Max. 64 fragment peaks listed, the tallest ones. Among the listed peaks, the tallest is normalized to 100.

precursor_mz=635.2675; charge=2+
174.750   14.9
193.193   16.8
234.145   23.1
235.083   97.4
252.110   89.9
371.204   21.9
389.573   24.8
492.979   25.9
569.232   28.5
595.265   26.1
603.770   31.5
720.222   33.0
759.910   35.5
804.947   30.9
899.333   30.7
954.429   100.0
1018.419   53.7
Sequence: NHDQAM[+15.9949]GEHSK (prob. 90%)
Modified residues: oxidation on M6; Error: +0.0 ppm; Backbone bonds with an ion: 3 of 10; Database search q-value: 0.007; Order taken from the database: N1-H2, D3-E8, S10-K11
Ions assigned: y2 234.145 | b2-NH3 235.083 | b2 252.110 | y3 371.204 | b8 899.333 | y9-CH4SO 954.429 | y9 1018.419

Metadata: The sample was sourced from Arabidopsis thaliana. The study maps the protein interaction landscape of the plant SnRK1 kinase complex in Arabidopsis. This part holds affinity purification–mass spectrometry runs of GSrhino-tagged SnRK1 subunits and interactors, expressed in cell cultures or seedlings, with some experiments using DSP cross-linking or digitonin. Digestion: trypsin.